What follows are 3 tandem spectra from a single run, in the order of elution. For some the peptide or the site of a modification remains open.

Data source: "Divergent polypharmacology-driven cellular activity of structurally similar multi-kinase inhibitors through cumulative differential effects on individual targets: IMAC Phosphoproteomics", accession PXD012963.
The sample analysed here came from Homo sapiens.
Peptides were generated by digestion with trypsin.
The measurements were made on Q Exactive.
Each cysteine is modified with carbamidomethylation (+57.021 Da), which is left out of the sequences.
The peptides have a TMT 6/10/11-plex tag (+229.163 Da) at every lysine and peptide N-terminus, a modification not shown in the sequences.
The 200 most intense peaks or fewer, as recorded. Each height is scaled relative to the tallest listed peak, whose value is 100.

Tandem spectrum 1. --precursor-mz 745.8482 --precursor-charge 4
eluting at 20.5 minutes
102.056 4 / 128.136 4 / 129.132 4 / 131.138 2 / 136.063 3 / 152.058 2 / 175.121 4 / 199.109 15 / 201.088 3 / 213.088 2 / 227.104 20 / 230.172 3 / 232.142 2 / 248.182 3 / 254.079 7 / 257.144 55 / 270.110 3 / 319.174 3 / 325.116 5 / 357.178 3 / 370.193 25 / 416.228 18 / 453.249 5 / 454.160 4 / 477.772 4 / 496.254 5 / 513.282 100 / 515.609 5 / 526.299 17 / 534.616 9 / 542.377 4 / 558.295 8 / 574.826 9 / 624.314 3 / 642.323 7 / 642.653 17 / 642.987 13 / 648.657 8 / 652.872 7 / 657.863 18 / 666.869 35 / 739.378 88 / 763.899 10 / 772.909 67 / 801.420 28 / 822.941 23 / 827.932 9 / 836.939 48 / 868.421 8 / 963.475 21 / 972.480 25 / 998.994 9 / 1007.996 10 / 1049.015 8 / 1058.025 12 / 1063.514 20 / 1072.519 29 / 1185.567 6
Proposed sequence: RREEGPPPPSPDGASS[+79.9663]DAEPEPPSGR
Match probability: 70%
Other candidates: RREEGPPPPSPDGAS[+79.9663]SDAEPEPPSGR (30%)
Protein: Structural maintenance of chromosomes protein 4 (SMC4, Q9NTJ3)
Taxon: Homo sapiens
Peaks accounted for (best match): E immonium = 102.056, reporter = 128.136, reporter = 129.132, reporter = 131.138, y1 = 175.121, int. EP-CO = 199.109, int. AE = 201.088, int. PD = 213.088, int. EP = 227.104, tag ion = 230.172, y2 = 232.142, y5 2+ = 257.144, int. PDG = 270.110, y3 = 319.174, y7 2+ = 370.193, y4 = 416.228, b6 2+ = 477.772, y5-NH3 = 496.254, y5 = 513.282, b12 3+ = 515.609, b7 2+ = 526.299, b13 3+ = 534.616, b2 = 542.377, b14 3+ = 558.295, b8 2+ = 574.826, y6-H2O = 624.314, y6 = 642.323, b10-H2O 2+ = 657.863, b10 2+ = 666.869, y7 = 739.378, b12-H2O 2+ = 763.899, b12 2+ = 772.909, b13 2+ = 801.420, b14-H2O 2+ = 827.932, b14 2+ = 836.939, y8 = 868.421, b17-H3PO4 2+ = 972.480, b18-H3PO4 2+ = 1007.996, b19-H3PO4 2+ = 1072.519, b21-H3PO4 2+ = 1185.567

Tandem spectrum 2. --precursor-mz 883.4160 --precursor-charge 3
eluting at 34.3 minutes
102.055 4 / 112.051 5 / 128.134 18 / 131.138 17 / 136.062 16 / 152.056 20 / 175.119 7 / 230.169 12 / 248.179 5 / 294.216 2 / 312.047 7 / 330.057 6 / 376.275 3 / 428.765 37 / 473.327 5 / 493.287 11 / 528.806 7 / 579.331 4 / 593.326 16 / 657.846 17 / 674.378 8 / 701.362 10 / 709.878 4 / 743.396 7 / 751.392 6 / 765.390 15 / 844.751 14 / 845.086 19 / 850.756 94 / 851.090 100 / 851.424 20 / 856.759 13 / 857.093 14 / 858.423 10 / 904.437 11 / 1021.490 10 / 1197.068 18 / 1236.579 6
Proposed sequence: KGPDEAEESQYDS[+79.9663]GIESLR
Match probability: 90%
Other candidates: KGPDEAEESQYDSGIES[+79.9663]LR (5%)
Bonds covered: 11 of 18
Protein: NF-kappa-B inhibitor epsilon (NFKBIE, O00221)
Taxon: Homo sapiens
Peaks accounted for (best match): E immonium = 102.055, reporter = 128.134, reporter = 131.138, y1 = 175.119, tag ion = 230.169, b1 2+ = 294.216, b4 2+ = 428.765, b5 2+ = 493.287, b6 2+ = 528.806, b7 2+ = 593.326, b8 2+ = 657.846, y6 = 674.378, b9 2+ = 701.362, y7-H3PO4 = 743.396, b10 2+ = 765.390, prec-H3PO4 3+ = 850.756, prec-H3PO4 3+ isotope = 851.090, prec-H3PO4 3+ 2nd isotope = 851.424, y8-H3PO4 = 858.423, b12 2+ = 904.437, y9-H3PO4 = 1021.490, y11-H3PO4 = 1236.579

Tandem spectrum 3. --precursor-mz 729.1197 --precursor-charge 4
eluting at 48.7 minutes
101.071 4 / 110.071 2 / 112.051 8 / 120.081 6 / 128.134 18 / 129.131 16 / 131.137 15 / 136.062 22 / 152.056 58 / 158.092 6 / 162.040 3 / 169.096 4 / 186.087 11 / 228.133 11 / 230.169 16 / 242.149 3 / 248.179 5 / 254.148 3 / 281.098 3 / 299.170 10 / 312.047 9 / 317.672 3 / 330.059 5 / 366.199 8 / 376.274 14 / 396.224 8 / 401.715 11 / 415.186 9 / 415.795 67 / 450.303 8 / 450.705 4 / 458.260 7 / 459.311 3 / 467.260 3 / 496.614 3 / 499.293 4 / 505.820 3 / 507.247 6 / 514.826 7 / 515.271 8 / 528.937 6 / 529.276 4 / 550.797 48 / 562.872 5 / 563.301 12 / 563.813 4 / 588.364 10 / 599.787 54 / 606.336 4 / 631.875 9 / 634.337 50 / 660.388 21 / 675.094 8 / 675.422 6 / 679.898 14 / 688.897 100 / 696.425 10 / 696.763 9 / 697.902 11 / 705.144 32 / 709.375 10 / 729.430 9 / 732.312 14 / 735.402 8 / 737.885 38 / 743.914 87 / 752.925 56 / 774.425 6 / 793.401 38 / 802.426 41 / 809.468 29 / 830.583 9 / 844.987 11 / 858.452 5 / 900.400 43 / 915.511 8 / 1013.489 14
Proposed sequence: TYS[+79.9663]APAINAIQGGSFES[+79.9663]PKK
Match probability: 75%
Other candidates: T[+79.9663]YSAPAINAIQGGSFES[+79.9663]PKK (25%)
Protein: Oxysterol-binding protein-related protein 3 (OSBPL3, Q9H4L5)
Taxon: Homo sapiens
Peaks accounted for (best match): Q immonium = 101.071, F immonium = 120.081, reporter = 128.134, reporter = 129.131, reporter = 131.137, int. NA-CO = 158.092, int. AP = 169.096, int. NA = 186.087, int. IN = 228.133, tag ion = 230.169, int. IQ = 242.149, int. AIN = 299.170, y1 = 376.274, int. PAIN = 396.224, y3 2+ = 415.795, y4-H3PO4 2+ = 450.303, int. PAINA = 467.260, y4 2+ = 499.293, y5-H3PO4 2+ = 514.826, b3-H3PO4 = 563.301, y5 2+ = 563.813, y6-H3PO4 2+ = 588.364, y7-H3PO4 2+ = 631.875, y13 3+ = 634.337, y8-H3PO4 2+ = 660.388, y9-H3PO4 2+ = 688.897, y8 2+ = 709.375, b4 = 732.312, y9 2+ = 737.885, y10-H3PO4 2+ = 752.925, y10-NH3 2+ = 793.401, b6-H3PO4 = 802.426, y11-H3PO4 2+ = 809.468, y3 = 830.583, y12-H3PO4 2+ = 844.987, y11 2+ = 858.452, b6 = 900.400, b7-H3PO4 = 915.511, b7 = 1013.489